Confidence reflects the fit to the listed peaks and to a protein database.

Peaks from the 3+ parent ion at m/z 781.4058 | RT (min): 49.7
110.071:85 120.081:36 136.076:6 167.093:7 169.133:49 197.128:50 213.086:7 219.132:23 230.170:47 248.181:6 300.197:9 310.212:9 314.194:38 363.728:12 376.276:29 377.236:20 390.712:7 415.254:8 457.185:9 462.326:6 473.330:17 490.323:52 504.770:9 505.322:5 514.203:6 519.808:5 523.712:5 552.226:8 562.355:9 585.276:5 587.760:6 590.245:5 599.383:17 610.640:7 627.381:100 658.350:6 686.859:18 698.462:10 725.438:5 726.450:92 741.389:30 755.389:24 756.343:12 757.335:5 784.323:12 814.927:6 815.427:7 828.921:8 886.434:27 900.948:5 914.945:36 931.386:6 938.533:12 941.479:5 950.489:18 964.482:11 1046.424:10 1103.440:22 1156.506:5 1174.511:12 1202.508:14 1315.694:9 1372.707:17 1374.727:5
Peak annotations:
m/z 627.381: b3
m/z 726.450: b4
m/z 110.071: H immonium
m/z 490.323: b2
m/z 197.128: internal VP
m/z 169.133: internal VP-28
m/z 230.170: cleaved tag
m/z 314.194: b3(2+)
m/z 120.081: F immonium
m/z 914.945: b14(2+)
m/z 886.434: b13(2+)
m/z 755.389: b11(2+)
m/z 219.132: y2
m/z 377.236: b1
m/z 686.859: b10(2+)
m/z 1372.707: b10
m/z 599.383: a3
m/z 363.728: b4(2+)
m/z 938.533: b6
m/z 964.482: b15(2+)
m/z 1315.694: b9
m/z 457.185: internal GHFD
m/z 310.212: internal PVI
m/z 828.921: b12(2+)
m/z 415.254: y4
m/z 815.427: y8-18
m/z 213.086: internal PD
m/z 462.326: a2
m/z 658.350: b9(2+)
m/z 590.245: internal PDTFE
Peptide matches:
- [TMT6plex]-FLHVPDTFEGHFDGVPVIS: 99%
Molecular formula: C108[13C]4H161N24[15N]O30
Matched intensity: 72%
Bond coverage: 13 of 18
Species: Homo sapiens
Precursor neutral mass: 2341.196 Da
Termini: one end was not made by the enzyme

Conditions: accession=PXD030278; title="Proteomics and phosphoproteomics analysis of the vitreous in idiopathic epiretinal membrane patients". Source organism: Homo sapiens. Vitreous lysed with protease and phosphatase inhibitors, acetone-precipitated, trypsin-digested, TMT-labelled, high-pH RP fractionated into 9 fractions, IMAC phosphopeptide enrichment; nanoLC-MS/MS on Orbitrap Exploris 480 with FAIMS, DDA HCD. Sample details: material: vitreous humor. The digestion used trypsin. Tandem mass spectra were obtained on Orbitrap Exploris 480 by means of HCD fragmentation.